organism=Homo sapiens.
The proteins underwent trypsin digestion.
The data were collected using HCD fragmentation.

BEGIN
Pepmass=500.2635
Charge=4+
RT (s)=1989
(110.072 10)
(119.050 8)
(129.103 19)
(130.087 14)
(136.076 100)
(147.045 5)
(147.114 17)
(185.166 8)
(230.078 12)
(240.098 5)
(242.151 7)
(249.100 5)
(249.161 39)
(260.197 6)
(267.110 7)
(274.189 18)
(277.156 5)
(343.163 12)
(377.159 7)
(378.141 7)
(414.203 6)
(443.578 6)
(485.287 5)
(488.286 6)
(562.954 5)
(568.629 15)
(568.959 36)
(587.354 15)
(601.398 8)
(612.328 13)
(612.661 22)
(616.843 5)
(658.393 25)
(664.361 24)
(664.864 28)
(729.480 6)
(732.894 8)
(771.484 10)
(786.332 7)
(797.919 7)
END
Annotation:
m/z 147.114: y1 +K
m/z 260.197: y2 +L
m/z 601.398: y5 +VEL
m/z 729.480: y6 +K
m/z 664.361: y11(2+)
m/z 732.894: y12(2+) +H
m/z 612.328: y15(3+) +LQE
m/z 277.156: b2 +YL
m/z 129.103: y1-18
m/z 130.087: y1-17
m/z 485.287: y8-17(2+)
m/z 249.161: a2
m/z 242.151: internal LQ
m/z 249.100: internal EH-18
m/z 267.110: internal EH
m/z 110.072: immonium H
m/z 136.076: immonium Y
m/z 612.661: y15(3+) iso1
m/z 664.864: y11(2+) iso1
Putative IDs:
- YLQEHPEDQEKVELLK	99%
Mods: none; Calculated mass: 1997.0106 Da; Mass error: +7.2 ppm; Intensity explained: 60%; From protein: Dedicator of cytokinesis protein 5 (DOCK5, Q9H7D0); Protein positions: 1575-1590; Precursor neutral mass: 1997.025 Da; Order not fixed by the main ion series: Q3-E4, P6-E10, V12-L14